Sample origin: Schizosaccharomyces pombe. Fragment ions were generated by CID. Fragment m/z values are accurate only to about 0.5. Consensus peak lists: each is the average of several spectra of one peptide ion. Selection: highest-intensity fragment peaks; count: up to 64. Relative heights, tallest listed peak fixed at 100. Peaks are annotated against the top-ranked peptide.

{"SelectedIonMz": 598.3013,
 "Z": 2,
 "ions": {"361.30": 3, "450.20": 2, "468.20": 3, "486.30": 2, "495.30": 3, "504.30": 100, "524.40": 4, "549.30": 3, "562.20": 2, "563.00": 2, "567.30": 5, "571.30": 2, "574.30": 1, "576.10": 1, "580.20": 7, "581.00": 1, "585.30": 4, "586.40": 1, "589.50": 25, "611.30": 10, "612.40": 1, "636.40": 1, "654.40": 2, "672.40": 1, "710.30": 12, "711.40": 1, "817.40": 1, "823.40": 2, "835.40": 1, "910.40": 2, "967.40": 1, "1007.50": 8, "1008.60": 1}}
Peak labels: y3 +GER = 361.30, y4 +Y = 524.40, y5 +S = 611.30, y6 +V = 710.30, y9 +PSL = 1007.50, y9(2+) = 504.30, b5 = 486.30, b6 +V = 585.30, b8 +SY = 835.40, y9-H2O(2+) = 495.30, b5-H2O = 468.20, b6-H2O = 567.30, p-H2O(2+) = 589.50, b6 iso1 = 586.40, y5 iso1 = 612.40, y6 iso1 = 711.40, y9 iso1 = 1008.60
Proposed peptide: STPSLVSYGER, 0.99
Formula: C51H82N14O19; Monoisotopic mass: 1194.5881 Da; Intensity explained: 86%; Residues whose order the peaks leave open: S1-T2, P3-L5, G9-R11